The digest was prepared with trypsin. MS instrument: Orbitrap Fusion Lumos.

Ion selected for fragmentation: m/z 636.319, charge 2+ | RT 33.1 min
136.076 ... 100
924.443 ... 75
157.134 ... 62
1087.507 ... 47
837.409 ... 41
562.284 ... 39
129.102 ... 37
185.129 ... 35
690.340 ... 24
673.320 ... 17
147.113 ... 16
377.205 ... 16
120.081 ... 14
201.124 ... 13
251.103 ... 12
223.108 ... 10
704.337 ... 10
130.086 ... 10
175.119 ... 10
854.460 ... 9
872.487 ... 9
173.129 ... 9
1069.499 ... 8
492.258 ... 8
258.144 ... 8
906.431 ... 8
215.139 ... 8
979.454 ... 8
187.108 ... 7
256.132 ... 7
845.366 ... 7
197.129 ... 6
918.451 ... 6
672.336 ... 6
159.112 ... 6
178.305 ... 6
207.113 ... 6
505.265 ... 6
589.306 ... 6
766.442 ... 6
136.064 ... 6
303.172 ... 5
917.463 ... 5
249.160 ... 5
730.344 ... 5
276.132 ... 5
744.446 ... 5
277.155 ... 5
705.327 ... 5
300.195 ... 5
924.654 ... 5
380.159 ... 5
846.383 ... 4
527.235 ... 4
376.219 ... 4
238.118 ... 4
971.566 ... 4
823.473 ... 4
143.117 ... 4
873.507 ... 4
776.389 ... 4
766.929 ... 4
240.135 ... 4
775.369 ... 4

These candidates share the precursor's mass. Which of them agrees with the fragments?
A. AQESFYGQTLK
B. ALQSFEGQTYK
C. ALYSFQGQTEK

The peptide is ALYSFQGQTEK (C).

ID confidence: near certain
Annotated peaks: 147.113 -> y1, 377.205 -> y3, 505.265 -> y4, 562.284 -> y5, 690.340 -> y6, 837.409 -> y7, 924.443 -> y8, 1087.507 -> y9, 185.129 -> b2, 129.102 -> y1-18, 130.086 -> y1-17, 258.144 -> y2-18, 672.336 -> y6-18, 673.320 -> y6-17, 906.431 -> y8-18, 1069.499 -> y9-18, 979.454 -> b9-17, 157.134 -> a2, 223.108 -> int YS-28, 249.160 -> int LY-28, 251.103 -> int YS, 277.155 -> int LY, 120.081 -> F immonium, 136.076 -> Y immonium